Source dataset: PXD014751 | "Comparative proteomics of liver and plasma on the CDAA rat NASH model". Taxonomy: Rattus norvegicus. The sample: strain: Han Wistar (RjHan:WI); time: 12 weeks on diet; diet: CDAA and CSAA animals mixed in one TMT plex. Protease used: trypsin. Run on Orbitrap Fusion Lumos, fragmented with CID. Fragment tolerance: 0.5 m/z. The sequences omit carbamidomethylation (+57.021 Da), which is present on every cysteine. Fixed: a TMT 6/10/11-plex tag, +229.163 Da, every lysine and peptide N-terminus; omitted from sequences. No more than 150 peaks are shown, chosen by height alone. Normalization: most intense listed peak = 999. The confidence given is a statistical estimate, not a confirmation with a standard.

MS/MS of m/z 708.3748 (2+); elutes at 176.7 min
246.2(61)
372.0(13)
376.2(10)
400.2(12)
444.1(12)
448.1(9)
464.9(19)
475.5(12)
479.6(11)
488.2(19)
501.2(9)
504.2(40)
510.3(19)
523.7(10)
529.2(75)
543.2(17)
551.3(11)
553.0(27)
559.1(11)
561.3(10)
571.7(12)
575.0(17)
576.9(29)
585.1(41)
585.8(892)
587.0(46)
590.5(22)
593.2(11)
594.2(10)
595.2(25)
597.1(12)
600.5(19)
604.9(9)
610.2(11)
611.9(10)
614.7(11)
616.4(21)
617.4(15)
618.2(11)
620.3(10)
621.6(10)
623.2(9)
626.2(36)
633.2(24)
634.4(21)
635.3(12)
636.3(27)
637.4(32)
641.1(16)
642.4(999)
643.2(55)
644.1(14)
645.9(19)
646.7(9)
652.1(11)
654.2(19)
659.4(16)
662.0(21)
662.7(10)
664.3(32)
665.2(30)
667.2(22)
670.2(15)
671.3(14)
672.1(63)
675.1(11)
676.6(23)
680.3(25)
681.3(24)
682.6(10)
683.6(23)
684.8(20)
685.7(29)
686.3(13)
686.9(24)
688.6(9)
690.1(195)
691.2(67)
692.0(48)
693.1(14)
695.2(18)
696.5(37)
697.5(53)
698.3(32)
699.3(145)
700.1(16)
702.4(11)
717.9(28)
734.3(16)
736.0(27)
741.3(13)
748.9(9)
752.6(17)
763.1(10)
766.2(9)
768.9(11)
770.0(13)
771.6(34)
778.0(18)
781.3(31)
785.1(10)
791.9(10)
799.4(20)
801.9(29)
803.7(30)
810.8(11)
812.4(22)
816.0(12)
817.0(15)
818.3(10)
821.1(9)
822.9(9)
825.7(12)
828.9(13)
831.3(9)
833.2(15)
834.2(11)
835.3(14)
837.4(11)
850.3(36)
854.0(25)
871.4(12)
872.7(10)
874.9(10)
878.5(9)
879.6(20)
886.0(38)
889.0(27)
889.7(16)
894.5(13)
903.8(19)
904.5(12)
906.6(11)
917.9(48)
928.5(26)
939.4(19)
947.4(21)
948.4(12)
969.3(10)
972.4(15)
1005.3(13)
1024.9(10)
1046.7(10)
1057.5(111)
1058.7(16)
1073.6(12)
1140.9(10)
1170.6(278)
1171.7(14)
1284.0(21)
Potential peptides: {"LTPEEEEILN": "highly likely"}
Formula: C59[13C]4H103N12[15N]O23 | Bonds covered: 3 of 9 | Termini: one end was not made by the enzyme | Order not shown by the fragments: L1-E6, L9-N10
Peak annotations: 246.2 (y2+); 642.4 (a4+); 699.3 (p-H2O++); 781.3 (b5-H2O+); 928.5 (b6+); 1057.5 (b7+); 1058.7 (b7+ isotope); 1170.6 (b8+); 1171.7 (b8+ isotope)